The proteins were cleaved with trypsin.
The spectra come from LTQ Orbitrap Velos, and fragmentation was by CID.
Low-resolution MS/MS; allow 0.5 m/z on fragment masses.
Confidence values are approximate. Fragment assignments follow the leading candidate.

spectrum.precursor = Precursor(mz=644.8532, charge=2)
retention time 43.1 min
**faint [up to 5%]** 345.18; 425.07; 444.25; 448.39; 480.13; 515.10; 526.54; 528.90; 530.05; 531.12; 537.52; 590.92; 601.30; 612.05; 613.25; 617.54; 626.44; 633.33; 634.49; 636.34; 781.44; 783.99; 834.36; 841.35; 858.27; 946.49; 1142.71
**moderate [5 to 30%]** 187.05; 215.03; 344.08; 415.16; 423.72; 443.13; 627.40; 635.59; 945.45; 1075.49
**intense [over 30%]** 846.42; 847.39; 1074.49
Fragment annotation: 448.39: y4, 846.42: y8, 423.72: y8 2+, 945.45: y9 +V, 1074.49: y10 +E, 215.03: b2 +TI, 344.08: b3 +E, 443.13: b4 +V, 841.35: b8, 528.90: y10-H2O 2+, 425.07: b4-H2O, 187.05: a2, 415.16: a4, 635.59: prec-H2O 2+, 444.25: b4 isotope, 847.39: y8 isotope, 946.49: y9 isotope, 1075.49: y10 isotope
Proposed peptide: TIEVPDSVTVTK
Confidence in the match: very strong
Modifications: none; Calculated monoisotopic mass: 1287.6922 Da; Precursor error: -0.3 ppm; Cleavages seen: 4 of 11; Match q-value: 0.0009; Order not fixed by the main ion series: T1-I2, P5-V8, T9-K12